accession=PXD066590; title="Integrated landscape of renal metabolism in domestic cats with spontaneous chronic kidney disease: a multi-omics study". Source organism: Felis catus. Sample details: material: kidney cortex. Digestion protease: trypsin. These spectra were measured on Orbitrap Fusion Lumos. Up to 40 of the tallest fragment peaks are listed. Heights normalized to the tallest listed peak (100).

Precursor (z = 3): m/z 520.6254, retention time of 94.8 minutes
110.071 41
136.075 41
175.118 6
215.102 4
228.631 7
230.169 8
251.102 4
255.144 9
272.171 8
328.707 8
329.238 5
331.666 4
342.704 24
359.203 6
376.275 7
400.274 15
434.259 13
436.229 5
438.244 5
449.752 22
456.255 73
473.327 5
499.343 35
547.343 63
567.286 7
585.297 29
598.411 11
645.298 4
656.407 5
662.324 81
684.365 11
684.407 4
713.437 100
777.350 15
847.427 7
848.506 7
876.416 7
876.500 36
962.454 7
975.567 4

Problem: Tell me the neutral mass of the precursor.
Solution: Taking the proton mass 1.00728 off the m/z and then multiplying by 3 gives 1558.854 Da.

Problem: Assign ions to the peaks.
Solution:
713.437 b5
456.255 y4
136.075 imm Y
876.500 b6
499.343 b3
585.297 y5
400.274 b2
684.365 y6
598.411 b4
255.144 y2-NH3
272.171 y2
230.169 intact tag
567.286 y5-H2O
848.506 a6
847.427 y7
228.631 y4++
962.454 y8
175.118 y1
359.203 y3
329.238 b1
438.244 y4-H2O
215.102 internal VD
975.567 b7

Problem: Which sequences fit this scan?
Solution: [TMT6plex]-VAVVDYVEPSPR (0.99)

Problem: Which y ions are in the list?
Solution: y1, y2, y3, y4, y5, y6, y7 and y8.

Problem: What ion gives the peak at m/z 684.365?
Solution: The ion y6 accounts for m/z 684.365: the last 6 residues (VEPSPR), charge 1+.

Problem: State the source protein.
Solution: thioredoxin-disulfide reductase (NADPH) (TXNRD2, A0ABI7ZIH2), residues 67 to 78.

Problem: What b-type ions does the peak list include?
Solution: b1, b2, b3, b4, b5, b6 and b7.